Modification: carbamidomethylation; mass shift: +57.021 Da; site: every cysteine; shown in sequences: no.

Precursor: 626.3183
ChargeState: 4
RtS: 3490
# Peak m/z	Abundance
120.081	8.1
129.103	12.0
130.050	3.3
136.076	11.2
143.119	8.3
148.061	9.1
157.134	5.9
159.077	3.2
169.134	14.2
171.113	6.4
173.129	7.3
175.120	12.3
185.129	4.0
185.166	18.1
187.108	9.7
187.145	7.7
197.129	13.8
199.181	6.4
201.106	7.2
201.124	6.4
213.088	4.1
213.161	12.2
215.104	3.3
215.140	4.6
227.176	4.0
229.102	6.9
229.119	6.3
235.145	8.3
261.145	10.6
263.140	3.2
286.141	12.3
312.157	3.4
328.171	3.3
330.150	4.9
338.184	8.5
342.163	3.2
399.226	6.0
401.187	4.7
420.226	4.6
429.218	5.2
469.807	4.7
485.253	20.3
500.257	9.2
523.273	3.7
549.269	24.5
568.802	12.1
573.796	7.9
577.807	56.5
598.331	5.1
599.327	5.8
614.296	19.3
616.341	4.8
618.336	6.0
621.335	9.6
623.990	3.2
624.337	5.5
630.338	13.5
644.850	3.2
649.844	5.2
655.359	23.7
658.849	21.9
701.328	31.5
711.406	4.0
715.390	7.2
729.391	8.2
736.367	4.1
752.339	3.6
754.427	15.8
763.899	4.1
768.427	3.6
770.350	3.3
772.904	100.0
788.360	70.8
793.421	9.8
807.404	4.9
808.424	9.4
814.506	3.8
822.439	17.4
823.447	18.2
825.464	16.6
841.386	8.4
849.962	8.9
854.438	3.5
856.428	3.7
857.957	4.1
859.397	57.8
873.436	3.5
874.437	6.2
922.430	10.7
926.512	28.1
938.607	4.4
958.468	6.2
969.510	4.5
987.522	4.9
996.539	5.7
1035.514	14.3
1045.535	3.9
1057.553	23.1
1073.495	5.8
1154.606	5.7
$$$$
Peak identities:
m/z 175.120: y1 +R
m/z 338.184: y2 +Y
m/z 485.253: y3 +F
m/z 614.296: y4 +E
m/z 701.328: y5 +S
m/z 788.360: y6 +S
m/z 859.397: y7 +A
m/z 958.468: y8 +V
m/z 1073.495: y9 +D
m/z 420.226: b4
m/z 549.269: b5 +E
m/z 1045.535: b10
m/z 523.273: b10++
m/z 573.796: b11++ +T
m/z 630.338: b12++ +I
m/z 658.849: b13++ +G
m/z 715.390: b14++ +L
m/z 772.904: b15++ +D
m/z 822.439: b16++ +V
m/z 857.957: b17++ +A
m/z 342.163: y5-H2O++
m/z 770.350: y6-H2O
m/z 841.386: y7-H2O
m/z 621.335: b12-H2O++
m/z 649.844: b13-H2O++
m/z 763.899: b15-H2O++
m/z 143.119: internal-IG-CO
m/z 159.077: internal-AS
m/z 171.113: internal-IG
m/z 173.129: internal-VT-CO
m/z 187.108: internal-DV-CO
m/z 187.145: internal-TI-CO
m/z 197.129: internal-TI-H2O
m/z 201.124: internal-VT
m/z 215.104: internal-DV
m/z 215.140: internal-TI
m/z 229.119: internal-LD
m/z 286.141: internal-GLD
m/z 399.226: internal-IGLD
m/z 120.081: F immonium
m/z 136.076: Y immonium
Call: KAGYEPGKDVTIGLDVASSEFYR (99%)
Chemical formula: C112H172N28O37 | Error: +0.1 ppm | Matched intensity: 53% | Observed mass: 2501.244 Da

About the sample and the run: Experimental condition: organism: mouse cecal microbiota; treatment: 100% U-13C glucose labelling; medium: deoxygenated M9 medium with 0.3 g/L sodium thioglycolate; setting: anaerobic incubation. Digest: trypsin. Instrument: Orbitrap Fusion Lumos, HCD.